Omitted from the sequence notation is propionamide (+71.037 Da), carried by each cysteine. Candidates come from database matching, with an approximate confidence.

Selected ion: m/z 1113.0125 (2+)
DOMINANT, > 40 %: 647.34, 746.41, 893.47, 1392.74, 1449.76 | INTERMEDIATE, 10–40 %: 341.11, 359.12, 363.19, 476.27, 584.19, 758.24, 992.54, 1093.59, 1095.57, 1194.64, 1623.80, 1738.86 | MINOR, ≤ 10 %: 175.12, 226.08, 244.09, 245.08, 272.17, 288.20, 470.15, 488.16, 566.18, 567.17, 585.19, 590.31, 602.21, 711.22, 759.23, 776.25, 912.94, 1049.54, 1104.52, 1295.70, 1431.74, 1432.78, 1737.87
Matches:
1) ENDENCGPTTTVFVGNISEK (confidence 0.99)
Modifications: only the fixed ones | Calculated mass: 2223.9954 Da | Precursor error: +6.8 ppm | Share of listed intensity explained: 87% | Bond coverage: 16 of 19 | Stretches of unproven order: E1-N2, S18-K20
Labelled peaks:
b2-H2O	226.08
b2	244.09
int(DE)	245.08
b3-H2O	341.11
b3	359.12
y3	363.19
b4-H2O	470.15
y4	476.27
b4	488.16
b5-H2O	584.19
b5-NH3	585.19
y5	590.31
b5	602.21
y6	647.34
y7	746.41
b6-H2O	758.24
b6-NH3	759.23
b6	776.25
y8	893.47
y9	992.54
y10	1093.59
y11	1194.64
y12	1295.70
y13	1392.74
y14-H2O	1431.74
y14	1449.76
y15	1623.80

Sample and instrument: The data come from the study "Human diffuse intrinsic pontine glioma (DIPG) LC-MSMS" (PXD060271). Derived from Homo sapiens. Cleavage enzyme: trypsin. Instrument used: Q Exactive HF. Fragmentation used: HCD.